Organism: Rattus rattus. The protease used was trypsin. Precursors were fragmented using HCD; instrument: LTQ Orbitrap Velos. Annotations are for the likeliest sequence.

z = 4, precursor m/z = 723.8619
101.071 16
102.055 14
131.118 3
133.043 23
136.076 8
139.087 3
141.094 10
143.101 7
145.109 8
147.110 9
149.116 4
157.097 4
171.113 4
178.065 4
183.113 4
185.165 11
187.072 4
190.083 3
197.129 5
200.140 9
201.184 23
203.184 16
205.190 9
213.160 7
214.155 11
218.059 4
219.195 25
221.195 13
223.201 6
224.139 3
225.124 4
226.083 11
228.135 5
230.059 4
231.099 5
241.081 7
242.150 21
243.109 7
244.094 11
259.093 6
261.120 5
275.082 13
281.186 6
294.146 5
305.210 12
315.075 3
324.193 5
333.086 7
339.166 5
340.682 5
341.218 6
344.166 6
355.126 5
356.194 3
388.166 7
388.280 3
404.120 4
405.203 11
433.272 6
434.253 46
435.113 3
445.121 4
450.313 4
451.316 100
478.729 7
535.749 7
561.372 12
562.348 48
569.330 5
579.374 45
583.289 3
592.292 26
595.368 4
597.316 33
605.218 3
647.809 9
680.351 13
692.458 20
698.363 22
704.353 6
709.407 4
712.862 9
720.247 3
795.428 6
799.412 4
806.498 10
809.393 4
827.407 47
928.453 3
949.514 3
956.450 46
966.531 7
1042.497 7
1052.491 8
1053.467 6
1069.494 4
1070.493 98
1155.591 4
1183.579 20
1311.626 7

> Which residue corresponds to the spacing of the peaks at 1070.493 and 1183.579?
The peaks are 113.086 apart, matching leucine or isoleucine (L/I) with residue mass 113.084.

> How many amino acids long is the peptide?
19 amino acid residues.

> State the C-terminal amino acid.
It is lysine (K).

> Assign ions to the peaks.
101.071 [imm. Q] | 102.055 [imm. E] | 133.043 [imm. C(cam)] | 136.076 [imm. Y] | 171.113 [int. VA] | 185.165 [int. LV-CO] | 187.072 [int. AD] | 200.140 [int. NI-CO] | 213.160 [int. LV] | 214.155 [int. IQ-CO] | 218.059 [int. GC(cam)] | 226.083 [int. EN-H2O] | 228.135 [int. NI] | 231.099 [int. TE] | 241.081 [int. EE-H2O] | 242.150 [int. IQ] | 244.094 [int. EN] | 259.093 [int. EE] | 275.082 [int. C(cam)N] | 305.210 [intact tag] | 333.086 [int. DGC(cam)] | 341.218 [int. QLV] | 356.194 [int. NIQ] | 388.166 [int. C(cam)NL] | 404.120 [int. ADGC(cam)] | 434.253 [b(1)] | 435.113 [int. C(cam)C(cam)N] | 451.316 [y(1)] | 561.372 [y(2)-H2O] | 562.348 [y(2)-NH3] | 579.374 [y(2)] | 592.292 [y(7)++] | 597.316 [b(2)] | 680.351 [b(3)-H2O] | 692.458 [y(3)] | 698.363 [b(3)] | 799.412 [a(4)] | 806.498 [y(4)] | 809.393 [b(4)-H2O] | 827.407 [b(4)] | 928.453 [a(5)] | 956.450 [b(5)] | 966.531 [y(5)] | 1042.497 [a(6)] | 1053.467 [b(6)-NH3] | 1070.493 [b(6)] | 1155.591 [a(7)] | 1183.579 [b(7)] | 1311.626 [b(8)]

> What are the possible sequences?
(itraq8)-EYTEENIQLVADGC(cam)C(cam)NLQK(itraq8)
Certainty: 99%